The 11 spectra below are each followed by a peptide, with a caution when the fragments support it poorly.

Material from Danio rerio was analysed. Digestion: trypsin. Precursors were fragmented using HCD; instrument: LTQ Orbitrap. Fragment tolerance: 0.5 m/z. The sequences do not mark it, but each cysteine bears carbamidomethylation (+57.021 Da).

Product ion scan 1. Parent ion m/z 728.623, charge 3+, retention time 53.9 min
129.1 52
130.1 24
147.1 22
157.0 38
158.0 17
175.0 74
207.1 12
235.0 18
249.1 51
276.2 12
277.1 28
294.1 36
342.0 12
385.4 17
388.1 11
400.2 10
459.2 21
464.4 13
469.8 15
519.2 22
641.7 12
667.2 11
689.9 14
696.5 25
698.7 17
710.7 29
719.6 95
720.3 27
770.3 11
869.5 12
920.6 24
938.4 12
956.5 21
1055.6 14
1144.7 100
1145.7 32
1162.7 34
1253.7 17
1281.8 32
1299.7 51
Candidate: no peptide assigned

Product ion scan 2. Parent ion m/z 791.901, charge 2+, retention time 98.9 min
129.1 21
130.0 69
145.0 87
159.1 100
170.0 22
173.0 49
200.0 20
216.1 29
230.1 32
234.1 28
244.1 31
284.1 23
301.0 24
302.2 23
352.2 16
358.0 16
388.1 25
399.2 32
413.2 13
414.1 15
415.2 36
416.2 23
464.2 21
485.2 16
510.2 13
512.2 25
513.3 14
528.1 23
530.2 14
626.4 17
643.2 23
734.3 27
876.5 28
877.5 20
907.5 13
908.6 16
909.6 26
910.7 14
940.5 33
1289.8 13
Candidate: no peptide assigned

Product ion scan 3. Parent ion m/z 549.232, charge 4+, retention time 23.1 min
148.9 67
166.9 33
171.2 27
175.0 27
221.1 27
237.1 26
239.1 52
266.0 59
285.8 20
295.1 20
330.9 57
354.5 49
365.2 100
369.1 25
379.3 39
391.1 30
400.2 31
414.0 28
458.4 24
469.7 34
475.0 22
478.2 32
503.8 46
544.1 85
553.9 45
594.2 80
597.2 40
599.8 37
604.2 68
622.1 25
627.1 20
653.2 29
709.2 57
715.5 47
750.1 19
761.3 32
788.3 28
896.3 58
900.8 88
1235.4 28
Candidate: not identified

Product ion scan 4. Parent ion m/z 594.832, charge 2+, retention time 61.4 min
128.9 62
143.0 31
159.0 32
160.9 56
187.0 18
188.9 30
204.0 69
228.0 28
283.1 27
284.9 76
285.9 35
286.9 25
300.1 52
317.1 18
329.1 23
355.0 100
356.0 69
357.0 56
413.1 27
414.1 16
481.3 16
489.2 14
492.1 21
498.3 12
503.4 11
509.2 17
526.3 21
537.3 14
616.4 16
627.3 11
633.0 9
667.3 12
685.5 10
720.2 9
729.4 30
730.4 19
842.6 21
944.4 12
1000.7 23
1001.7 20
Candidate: no reliable match

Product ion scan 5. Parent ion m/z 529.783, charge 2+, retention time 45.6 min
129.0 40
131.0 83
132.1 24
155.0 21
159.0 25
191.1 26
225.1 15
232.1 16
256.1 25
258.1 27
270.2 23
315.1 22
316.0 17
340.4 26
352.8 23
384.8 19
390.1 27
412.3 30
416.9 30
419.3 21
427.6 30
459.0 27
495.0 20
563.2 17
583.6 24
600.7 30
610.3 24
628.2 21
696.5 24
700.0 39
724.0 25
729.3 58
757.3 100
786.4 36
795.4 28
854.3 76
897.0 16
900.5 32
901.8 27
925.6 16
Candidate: unassigned

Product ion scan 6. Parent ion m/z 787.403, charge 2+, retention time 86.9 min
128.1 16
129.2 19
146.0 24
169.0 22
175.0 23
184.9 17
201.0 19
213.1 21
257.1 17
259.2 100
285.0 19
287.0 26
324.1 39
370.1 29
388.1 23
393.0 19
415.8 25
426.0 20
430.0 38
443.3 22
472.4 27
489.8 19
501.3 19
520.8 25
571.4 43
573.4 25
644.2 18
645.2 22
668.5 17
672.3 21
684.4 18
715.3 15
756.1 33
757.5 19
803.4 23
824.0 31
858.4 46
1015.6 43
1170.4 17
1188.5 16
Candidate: QPVTKTGM[Oxidation]LTPGGDR
Reliability: 0.30
Competing matches: anything else, 0.70
Fragment ions:
175.0,y1+
426.0,b4+
501.3,y5+
684.4,a7+
715.3,y7+
1170.4,b11+

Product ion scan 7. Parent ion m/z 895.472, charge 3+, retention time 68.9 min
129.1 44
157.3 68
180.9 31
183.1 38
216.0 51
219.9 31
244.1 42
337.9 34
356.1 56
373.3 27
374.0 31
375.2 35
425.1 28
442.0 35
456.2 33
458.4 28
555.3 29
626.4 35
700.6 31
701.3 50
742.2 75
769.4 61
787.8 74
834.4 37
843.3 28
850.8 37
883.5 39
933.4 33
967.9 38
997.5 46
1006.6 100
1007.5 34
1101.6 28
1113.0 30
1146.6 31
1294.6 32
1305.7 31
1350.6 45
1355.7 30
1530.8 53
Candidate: unknown

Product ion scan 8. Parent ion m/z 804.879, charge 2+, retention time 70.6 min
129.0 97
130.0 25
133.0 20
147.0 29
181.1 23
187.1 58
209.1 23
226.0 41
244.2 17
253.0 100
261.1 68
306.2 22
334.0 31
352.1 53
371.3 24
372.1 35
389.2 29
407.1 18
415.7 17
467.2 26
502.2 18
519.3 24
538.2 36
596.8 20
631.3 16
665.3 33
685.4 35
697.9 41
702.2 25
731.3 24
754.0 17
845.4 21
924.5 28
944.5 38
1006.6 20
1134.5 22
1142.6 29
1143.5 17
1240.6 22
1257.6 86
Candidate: QPLQIQHEDEEDK
Reliability: 0.45
Competing matches: anything else, 0.55
Fragment ions:
129.0,y1-H2O+
147.0,y1+
209.1,b2-NH3+
226.0,b2+
244.2,y2-H2O+
467.2,b4+
502.2,y4-H2O+
845.4,b7+
1142.6,y9+
1143.5,y9+ isotope

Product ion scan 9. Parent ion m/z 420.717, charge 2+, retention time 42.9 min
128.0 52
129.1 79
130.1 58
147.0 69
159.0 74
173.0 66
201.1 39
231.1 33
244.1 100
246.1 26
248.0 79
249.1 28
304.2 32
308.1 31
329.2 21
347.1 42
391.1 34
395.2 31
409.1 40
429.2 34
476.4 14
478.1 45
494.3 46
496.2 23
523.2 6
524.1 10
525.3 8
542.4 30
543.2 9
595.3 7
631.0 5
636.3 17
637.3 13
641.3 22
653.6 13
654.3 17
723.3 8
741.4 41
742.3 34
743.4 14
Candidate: VSCFTVK
Reliability: 0.98
Fragment ions:
129.1,y1-H2O+
147.0,y1+
159.0,a2+
246.1,y2+
248.0,y4++
329.2,b3-H2O+ or y3-H2O+
347.1,y3+ or b3+
476.4,y4-H2O+ or b4-H2O+
494.3,y4+
595.3,b5+
636.3,y5-H2O+
654.3,y5+
723.3,y6-H2O+
741.4,y6+

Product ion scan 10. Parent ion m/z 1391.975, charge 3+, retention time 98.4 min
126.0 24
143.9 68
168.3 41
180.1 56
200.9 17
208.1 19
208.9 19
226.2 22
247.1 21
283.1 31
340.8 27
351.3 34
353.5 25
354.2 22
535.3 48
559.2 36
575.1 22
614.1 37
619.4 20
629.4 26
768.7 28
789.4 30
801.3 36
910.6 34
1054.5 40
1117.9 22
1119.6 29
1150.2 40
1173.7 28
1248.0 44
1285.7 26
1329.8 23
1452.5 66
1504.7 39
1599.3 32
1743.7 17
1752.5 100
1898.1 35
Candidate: unassigned

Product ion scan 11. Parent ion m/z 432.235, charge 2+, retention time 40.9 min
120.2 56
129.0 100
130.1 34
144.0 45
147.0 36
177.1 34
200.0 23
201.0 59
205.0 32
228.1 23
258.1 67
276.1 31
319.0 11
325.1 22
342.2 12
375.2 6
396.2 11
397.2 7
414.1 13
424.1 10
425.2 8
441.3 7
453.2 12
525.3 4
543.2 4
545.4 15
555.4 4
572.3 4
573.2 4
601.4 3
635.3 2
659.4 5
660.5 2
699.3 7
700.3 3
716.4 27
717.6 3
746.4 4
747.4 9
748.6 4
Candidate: FGNIGVEK
Reliability: 0.90
Fragment ions:
129.0,y1-H2O+
147.0,y1+
177.1,a2+
205.0,b2+
276.1,y2+
319.0,b3+
375.2,y3+
414.1,b4-H2O+ or y4-H2O+
424.1,p-NH3++
545.4,y5+
659.4,y6+
660.5,y6+ isotope
716.4,y7+